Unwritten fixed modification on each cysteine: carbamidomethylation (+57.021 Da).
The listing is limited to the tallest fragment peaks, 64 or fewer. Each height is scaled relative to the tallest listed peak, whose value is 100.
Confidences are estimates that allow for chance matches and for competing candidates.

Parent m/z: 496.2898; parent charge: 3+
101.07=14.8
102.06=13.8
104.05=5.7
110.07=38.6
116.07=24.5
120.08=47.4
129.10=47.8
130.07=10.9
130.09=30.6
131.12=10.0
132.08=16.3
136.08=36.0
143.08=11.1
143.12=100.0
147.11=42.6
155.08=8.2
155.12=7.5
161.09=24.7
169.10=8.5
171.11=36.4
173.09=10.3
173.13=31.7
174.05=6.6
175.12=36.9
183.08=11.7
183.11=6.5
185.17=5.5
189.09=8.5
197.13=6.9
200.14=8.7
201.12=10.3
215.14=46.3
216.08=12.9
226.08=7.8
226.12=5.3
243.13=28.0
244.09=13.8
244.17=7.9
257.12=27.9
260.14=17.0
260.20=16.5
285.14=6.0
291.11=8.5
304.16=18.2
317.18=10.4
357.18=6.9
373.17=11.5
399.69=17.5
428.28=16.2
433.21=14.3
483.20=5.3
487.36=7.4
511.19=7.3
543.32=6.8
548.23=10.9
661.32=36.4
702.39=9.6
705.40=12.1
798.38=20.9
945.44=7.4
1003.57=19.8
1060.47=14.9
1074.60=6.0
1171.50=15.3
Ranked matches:
  AVLEAGGSSLDKVLK (0.90)
Molecular formula: C65H115N17O22
Calculated monoisotopic mass: 1485.8403 Da
Mass error: +4.9 ppm
Explained intensity: 28%
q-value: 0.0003
Protein: Uncharacterized protein (HMPREF9195_02206, A0AA87NK78)
Position in protein: 60-74
Precursor neutral mass: 1485.848 Da
Fragment annotation:
143.12  a2
129.10  y1-H2O
147.11  y1
171.11  b2
130.09  y1-NH3
1003.57  y10
260.20  y2
102.06  E immonium
487.36  y4
1074.60  y11

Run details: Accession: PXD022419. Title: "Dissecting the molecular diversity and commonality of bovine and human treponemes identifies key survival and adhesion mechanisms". Sample conditions: organism: Treponema sp. T19; material: cell pellet. Proteins were cut into peptides with trypsin. Mass spectrometer: Q Exactive.